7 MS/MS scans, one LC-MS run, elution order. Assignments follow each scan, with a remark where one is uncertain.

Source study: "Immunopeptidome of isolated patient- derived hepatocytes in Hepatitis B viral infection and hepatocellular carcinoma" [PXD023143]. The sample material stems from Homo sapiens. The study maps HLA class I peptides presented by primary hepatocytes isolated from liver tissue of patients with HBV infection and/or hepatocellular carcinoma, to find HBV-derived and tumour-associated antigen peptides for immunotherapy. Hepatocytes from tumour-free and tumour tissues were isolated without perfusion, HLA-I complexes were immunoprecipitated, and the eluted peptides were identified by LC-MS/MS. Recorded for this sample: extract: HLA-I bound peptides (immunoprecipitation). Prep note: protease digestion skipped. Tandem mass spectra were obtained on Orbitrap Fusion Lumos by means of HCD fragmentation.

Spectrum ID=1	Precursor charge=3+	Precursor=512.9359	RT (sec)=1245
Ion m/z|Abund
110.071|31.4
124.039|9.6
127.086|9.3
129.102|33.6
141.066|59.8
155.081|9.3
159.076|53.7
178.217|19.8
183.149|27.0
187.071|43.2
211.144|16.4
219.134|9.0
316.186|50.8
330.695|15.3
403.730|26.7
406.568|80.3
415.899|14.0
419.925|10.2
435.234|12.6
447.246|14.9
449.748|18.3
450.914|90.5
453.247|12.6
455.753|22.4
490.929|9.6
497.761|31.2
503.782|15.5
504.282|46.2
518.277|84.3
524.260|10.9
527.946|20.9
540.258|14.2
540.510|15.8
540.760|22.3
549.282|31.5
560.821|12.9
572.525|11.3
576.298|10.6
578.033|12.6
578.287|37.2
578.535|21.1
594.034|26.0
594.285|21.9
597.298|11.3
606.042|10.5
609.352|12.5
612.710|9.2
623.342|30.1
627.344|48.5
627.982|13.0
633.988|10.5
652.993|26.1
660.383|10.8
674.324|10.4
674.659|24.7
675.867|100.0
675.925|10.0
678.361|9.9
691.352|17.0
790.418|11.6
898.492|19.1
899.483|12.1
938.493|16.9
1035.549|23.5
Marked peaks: 675.867 y12^2; 450.914 y12^3; 159.076 a2; 316.186 y3; 627.344 y11^2; 187.071 b2; 110.071 immonium H; 691.352 y6; 453.247 y4; 435.234 y4-H2O; 790.418 y7; 660.383 PPKTHV internal; 219.134 y2
Best hit: ADPPKTHVTHHPIS (99%)
Taxon: Homo sapiens

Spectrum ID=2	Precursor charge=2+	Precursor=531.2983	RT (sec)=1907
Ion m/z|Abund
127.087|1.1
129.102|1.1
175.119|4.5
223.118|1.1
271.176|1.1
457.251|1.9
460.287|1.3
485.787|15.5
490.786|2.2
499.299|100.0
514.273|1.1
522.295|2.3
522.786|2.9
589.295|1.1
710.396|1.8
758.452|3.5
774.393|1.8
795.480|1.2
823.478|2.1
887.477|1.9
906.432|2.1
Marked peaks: 499.299 precursor-CH4SO^2; 175.119 y1; 758.452 y7; 522.786 precursor-NH3^2; 522.295 precursor-H2O^2; 823.478 b8-CH4SO; 887.477 b8; 710.396 b7-CH4SO; 774.393 b7; 460.287 y4; 271.176 y2-NH3
Best hit: M[Oxidation]RANITAIR (90%)
Taxon: Homo sapiens

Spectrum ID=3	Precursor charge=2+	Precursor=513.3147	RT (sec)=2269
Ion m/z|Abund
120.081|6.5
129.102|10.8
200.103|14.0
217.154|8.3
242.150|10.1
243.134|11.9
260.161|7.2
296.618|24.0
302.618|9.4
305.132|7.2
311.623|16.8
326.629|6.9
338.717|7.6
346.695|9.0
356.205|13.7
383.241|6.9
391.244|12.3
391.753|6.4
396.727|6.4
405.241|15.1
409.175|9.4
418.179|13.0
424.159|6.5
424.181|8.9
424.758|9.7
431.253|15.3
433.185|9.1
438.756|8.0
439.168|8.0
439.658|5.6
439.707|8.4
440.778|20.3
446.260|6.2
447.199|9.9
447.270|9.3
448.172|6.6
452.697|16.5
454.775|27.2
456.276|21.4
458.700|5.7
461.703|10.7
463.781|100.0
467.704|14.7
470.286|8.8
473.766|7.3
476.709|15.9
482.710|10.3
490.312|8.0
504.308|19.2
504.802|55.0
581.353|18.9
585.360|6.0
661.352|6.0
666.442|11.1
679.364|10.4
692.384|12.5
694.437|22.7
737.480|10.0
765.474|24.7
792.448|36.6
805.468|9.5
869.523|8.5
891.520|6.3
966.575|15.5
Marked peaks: 504.802 precursor-NH3^2; 792.448 b7-NH3; 454.775 b8^2; 504.308 precursor-H2O^2; 405.241 b7^2; 679.364 b6-NH3; 869.523 y8; 217.154 y2; 396.727 b7-NH3^2; 891.520 b8-NH3; 446.260 b8-NH3^2; 585.360 y6
Best hit: RQRPASLVV (80%)

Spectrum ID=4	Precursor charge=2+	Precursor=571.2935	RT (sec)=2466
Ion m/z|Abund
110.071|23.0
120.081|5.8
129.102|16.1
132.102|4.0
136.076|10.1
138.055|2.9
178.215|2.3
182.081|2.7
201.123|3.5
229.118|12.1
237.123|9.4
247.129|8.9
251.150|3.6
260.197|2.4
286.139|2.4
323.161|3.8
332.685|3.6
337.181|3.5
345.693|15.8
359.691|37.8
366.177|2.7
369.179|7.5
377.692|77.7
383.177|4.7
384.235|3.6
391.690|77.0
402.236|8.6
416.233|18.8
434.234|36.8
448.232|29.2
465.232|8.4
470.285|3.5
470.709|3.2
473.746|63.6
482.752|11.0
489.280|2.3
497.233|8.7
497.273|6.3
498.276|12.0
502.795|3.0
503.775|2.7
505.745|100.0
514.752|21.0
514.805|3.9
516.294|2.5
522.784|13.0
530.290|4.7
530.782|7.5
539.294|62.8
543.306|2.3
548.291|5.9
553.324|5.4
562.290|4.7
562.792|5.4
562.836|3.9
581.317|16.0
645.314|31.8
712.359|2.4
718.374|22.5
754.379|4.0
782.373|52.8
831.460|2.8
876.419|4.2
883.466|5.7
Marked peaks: 505.745 b8^2; 391.690 b6^2; 539.294 precursor-CH4SO^2; 782.373 b6; 645.314 b5; 448.232 b7^2; 110.071 immonium H; 718.374 b6-CH4SO; 581.317 b5-CH4SO; 229.118 y2-H2O; 498.276 b4; 247.129 y2; 497.233 b8-NH3^2; 497.273 y4; 562.792 precursor-H2O^2 isotope; 562.290 precursor-H2O^2; 383.177 b6-NH3^2; 754.379 a6; 132.102 y1; 323.161 b5^2; 251.150 HL internal; 384.235 b3; 470.285 a4; 831.460 b7-CH4SO; 366.177 HLD internal
Best hit: RINNM[Oxidation]HLDI (99%)
Taxon: Homo sapiens

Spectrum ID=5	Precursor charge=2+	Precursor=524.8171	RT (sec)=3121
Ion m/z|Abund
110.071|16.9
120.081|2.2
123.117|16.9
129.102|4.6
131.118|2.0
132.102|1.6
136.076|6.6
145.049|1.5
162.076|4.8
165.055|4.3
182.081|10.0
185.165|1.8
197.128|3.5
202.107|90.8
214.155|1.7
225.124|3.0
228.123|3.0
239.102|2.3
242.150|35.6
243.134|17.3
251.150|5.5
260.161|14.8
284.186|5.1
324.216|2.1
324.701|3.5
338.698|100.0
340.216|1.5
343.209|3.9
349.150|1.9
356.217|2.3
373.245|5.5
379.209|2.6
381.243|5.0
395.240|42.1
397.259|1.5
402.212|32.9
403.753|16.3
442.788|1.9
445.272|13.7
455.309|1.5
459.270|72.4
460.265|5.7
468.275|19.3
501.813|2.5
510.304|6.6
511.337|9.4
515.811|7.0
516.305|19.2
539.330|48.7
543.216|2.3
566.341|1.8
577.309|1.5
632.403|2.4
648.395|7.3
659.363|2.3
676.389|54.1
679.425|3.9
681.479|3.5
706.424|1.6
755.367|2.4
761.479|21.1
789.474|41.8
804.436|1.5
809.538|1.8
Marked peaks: 338.698 b6^2; 459.270 b8^2; 676.389 b6; 539.330 b5; 395.240 b7^2; 789.474 b7; 242.150 y2-H2O; 761.479 a7; 516.305 precursor-NH3^2; 243.134 y2-NH3; 110.071 immonium H; 260.161 y2; 511.337 a5; 648.395 a6; 515.811 precursor-H2O^2; 510.304 y4; 251.150 HL internal; 373.245 y3; 343.209 b3; 197.128 PV internal; 379.209 HLQ internal; 659.363 b6-NH3; 356.217 y3-NH3; 706.424 y6; 132.102 y1
Best hit: RVSPVHLQI (99%)
Taxon: Homo sapiens

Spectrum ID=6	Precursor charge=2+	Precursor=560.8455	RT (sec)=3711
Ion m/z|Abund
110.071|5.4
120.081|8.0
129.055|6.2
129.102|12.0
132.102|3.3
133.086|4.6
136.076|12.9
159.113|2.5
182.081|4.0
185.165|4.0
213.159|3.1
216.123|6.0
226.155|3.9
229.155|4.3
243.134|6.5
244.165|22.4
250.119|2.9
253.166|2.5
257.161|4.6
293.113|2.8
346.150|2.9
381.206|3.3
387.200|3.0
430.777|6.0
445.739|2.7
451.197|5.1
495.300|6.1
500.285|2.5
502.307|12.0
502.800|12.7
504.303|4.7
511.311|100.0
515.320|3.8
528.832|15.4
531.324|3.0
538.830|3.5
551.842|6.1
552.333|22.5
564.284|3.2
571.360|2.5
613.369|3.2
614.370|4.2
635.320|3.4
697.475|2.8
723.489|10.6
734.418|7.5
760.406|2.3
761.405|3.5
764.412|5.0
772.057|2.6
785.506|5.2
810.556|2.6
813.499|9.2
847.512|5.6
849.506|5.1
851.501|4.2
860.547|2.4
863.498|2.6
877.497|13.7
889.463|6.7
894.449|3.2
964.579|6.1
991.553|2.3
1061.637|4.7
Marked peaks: 552.333 precursor-NH3^2; 136.076 immonium Y; 502.307 b8^2; 734.418 b6; 551.842 precursor-H2O^2; 964.579 y8; 847.512 b7; 257.161 y2-NH3; 851.501 y7; 571.360 b5; 253.166 b2-NH3
Best hit: RLTISYLRV (98%)
Taxon: Homo sapiens

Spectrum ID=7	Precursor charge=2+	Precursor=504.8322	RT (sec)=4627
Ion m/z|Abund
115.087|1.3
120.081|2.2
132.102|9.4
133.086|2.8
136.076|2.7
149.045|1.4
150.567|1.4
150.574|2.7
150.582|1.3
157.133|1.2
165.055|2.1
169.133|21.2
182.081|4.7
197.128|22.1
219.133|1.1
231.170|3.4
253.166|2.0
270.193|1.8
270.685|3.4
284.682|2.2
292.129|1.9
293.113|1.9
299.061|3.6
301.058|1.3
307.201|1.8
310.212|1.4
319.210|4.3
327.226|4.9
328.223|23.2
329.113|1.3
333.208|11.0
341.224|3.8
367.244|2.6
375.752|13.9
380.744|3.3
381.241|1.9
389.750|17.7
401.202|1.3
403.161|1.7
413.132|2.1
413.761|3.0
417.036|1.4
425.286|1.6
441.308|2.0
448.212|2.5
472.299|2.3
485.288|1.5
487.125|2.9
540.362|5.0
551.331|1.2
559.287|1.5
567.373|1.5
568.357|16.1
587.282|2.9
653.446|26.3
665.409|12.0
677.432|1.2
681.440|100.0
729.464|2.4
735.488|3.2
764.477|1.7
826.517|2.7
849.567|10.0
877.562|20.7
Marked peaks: 681.440 b6; 653.446 a6; 328.223 y3; 197.128 PV internal; 169.133 PV-CO internal; 877.562 b8; 389.750 b7^2; 568.357 b5; 849.567 a8; 132.102 y1; 540.362 a5; 341.224 b6^2; 231.170 y2; 380.744 b7-H2O^2; 284.682 b5^2; 441.308 y4; 253.166 b2-NH3; 381.241 b7-NH3^2; 270.193 b2; 310.212 y3-H2O; 551.331 b5-NH3; 219.133 b4-H2O^2
Best hit: LRQGLLPVL (90%) / LRNLAIPVI (10%)
The evidence is split between these peptides.